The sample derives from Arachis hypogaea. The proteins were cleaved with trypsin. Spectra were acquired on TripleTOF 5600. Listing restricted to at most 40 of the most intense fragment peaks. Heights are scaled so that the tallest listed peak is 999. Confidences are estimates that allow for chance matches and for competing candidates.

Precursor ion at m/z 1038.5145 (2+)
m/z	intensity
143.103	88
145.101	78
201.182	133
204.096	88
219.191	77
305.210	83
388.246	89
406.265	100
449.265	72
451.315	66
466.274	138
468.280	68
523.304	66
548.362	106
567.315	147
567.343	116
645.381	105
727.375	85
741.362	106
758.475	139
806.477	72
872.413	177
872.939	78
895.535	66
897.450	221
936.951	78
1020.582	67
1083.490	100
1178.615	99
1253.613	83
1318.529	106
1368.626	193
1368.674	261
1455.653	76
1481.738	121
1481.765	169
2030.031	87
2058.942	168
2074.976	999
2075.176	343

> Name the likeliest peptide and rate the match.
(+304.21)-SGPVLHQDDDIFDEGQ, probability 99%

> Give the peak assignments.
204.096 [y2] | 1318.529 [y11] | 449.265 [b2] | 645.381 [b4] | 758.475 [b5] | 895.535 [b6] | 1368.674 [b10] | 1481.765 [b11] | 872.413 [b13++] | 936.951 [b14++]

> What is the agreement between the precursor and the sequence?
Referenced to the computed m/z of 1038.4948, the error is +19.0 ppm.